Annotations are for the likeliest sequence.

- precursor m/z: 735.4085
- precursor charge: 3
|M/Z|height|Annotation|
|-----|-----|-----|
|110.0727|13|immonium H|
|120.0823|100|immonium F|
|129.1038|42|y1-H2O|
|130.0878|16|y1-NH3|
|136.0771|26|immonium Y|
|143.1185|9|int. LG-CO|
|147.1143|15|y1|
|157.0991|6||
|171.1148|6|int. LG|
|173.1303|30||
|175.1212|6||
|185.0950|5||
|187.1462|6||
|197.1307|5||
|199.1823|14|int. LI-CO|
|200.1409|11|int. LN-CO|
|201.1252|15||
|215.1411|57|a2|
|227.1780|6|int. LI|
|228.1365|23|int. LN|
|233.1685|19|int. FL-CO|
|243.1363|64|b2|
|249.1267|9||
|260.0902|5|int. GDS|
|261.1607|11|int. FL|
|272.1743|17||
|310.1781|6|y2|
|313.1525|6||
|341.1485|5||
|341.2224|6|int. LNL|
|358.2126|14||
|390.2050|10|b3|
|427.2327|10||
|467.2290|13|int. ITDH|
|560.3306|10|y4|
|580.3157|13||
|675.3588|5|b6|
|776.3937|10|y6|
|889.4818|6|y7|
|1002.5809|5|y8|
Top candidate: LEFLGDSVLNLIITDHLYK picked at isotope +1 0.50 or LEFLGDSVLN(deam)LIITDHLYK 0.40
The extra dalton could be deamidation or an isotope peak.

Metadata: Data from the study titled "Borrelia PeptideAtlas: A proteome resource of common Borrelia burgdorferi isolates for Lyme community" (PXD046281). Origin (species): Borreliella burgdorferi. The sample: strain: B31; time: stationary phase; method: Q Exactive.